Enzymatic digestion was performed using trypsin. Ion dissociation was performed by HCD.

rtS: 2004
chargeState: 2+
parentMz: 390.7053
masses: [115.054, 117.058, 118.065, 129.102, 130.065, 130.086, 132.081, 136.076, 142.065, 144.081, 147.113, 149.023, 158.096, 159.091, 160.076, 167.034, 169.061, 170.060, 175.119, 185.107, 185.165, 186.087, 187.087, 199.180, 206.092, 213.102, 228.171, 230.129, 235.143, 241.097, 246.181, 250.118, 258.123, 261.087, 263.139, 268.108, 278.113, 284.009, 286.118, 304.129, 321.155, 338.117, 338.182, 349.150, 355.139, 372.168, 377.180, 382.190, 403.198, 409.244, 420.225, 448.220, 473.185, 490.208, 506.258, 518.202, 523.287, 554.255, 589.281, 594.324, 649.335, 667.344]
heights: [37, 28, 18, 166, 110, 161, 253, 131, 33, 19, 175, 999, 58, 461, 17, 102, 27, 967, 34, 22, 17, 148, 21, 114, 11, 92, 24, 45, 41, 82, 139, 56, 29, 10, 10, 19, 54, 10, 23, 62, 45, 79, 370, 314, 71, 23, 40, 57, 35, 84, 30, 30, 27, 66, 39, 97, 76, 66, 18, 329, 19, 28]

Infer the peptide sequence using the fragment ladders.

With m/z 390.7053 and charge 2+, the precursor has a neutral mass of 779.396 Da.

The y series goes from the C-terminus, and its starting value is water plus a proton (19.018):
y1 147.113: +128.095 = K
y2 246.181: +99.068 = V
y3 409.244: +163.063 = Y
y4 523.287: +114.043 = N
y5 594.324: +71.037 = A
Last y -> MH+ (whole peptide): 186.08 = W

b series read N-terminus first; origin at a proton (1.007):
b2 258.123: +257.116 = a gap that may be A + W, or E + Q (this step gives no order)
b3 372.168: +114.045 = N
MH+ - H2O - last b ion: 390.22 = residues not identified by this step

The peptide in the match is WANYVK, at 779.397 Da by calculation.

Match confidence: near certain
Labelled peaks:
y1-H2O	129.102
y1-NH3	130.086
Y immonium	136.076
y1	147.113
W immonium	159.091
y2-H2O	228.171
a2	230.129
y2	246.181
b2	258.123
int(ANY)	349.150
b3-NH3	355.139
b3	372.168
int(NYV)	377.180
p-NH3²⁺	382.190
y3	409.244
int(ANYV)	448.220
y4-NH3	506.258
b4-NH3	518.202
y4	523.287
y5	594.324